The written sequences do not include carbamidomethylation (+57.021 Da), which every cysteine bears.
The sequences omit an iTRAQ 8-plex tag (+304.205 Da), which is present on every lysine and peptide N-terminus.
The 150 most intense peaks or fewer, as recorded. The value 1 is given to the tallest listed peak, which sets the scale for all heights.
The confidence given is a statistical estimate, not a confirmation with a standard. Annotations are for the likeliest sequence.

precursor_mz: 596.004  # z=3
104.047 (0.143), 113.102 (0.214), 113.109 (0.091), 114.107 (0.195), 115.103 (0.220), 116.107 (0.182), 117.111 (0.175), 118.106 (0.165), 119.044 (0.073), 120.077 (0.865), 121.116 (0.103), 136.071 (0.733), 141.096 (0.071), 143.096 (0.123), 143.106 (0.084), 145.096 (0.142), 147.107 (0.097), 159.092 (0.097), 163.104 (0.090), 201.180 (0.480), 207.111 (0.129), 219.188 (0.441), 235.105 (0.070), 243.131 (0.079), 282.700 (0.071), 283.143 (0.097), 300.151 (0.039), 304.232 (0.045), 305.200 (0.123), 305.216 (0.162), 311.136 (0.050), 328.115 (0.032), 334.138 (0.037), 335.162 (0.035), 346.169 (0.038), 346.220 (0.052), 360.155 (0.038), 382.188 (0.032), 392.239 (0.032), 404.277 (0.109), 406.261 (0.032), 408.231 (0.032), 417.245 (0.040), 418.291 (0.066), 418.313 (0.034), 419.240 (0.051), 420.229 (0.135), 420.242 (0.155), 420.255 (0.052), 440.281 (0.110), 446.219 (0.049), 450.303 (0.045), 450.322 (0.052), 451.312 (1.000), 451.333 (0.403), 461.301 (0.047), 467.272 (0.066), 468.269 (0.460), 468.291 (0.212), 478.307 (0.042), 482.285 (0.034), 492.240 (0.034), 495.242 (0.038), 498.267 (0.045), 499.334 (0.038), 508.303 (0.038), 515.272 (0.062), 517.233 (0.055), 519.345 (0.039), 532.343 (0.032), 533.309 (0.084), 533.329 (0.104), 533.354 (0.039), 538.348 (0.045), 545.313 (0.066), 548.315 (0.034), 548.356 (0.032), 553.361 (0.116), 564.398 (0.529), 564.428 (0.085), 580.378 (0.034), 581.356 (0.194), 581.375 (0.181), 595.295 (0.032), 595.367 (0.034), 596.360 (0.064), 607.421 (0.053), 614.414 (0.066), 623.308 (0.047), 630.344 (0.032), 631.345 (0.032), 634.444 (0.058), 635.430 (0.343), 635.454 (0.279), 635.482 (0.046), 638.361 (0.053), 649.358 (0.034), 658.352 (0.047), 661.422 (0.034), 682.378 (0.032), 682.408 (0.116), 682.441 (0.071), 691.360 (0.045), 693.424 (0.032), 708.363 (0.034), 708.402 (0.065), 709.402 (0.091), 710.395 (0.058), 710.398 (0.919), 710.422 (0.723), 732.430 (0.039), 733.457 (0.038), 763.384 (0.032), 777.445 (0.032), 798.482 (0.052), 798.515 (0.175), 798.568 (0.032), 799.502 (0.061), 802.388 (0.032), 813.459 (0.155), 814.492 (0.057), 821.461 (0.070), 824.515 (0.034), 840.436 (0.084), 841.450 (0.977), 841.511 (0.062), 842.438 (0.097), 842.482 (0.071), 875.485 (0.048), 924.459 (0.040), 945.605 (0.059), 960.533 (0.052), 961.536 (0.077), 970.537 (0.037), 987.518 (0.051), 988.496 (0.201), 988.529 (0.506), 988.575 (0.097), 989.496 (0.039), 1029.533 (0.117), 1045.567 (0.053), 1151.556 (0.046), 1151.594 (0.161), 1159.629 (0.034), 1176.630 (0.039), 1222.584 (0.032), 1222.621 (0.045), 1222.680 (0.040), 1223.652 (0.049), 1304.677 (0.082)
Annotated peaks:
113.102	reporter ion
113.109	reporter ion
114.107	reporter ion
115.103	reporter ion
116.107	reporter ion
117.111	reporter ion
118.106	reporter ion
121.116	reporter ion
282.700	y2^2
440.281	a1
451.312	y1
468.269	b1
553.361	a2
564.398	y2
581.356	b2
635.430	y3
682.408	a3
710.398	b3
798.515	y4
841.450	b4
988.496	b5
989.496	b5+i
1151.556	b6
1222.621	b7
Assignment: YLEMFYALK (0.99)
Modifications: only the fixed ones
Formula: C72[13C]14H132N16[15N]2O20S
Theoretical neutral mass: 1784.9996 Da
Bonds covered: 8 of 8

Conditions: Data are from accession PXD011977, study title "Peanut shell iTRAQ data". Organism of origin: Arachis hypogaea. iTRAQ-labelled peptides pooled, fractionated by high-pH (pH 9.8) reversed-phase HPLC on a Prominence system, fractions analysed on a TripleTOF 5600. Conditions of this sample: run type: fraction series; material: shell; extract: high-pH reversed-phase peptide fraction; itraq channels: mixed treatment conditions. The digestion used trypsin. The instrument was TripleTOF 5600.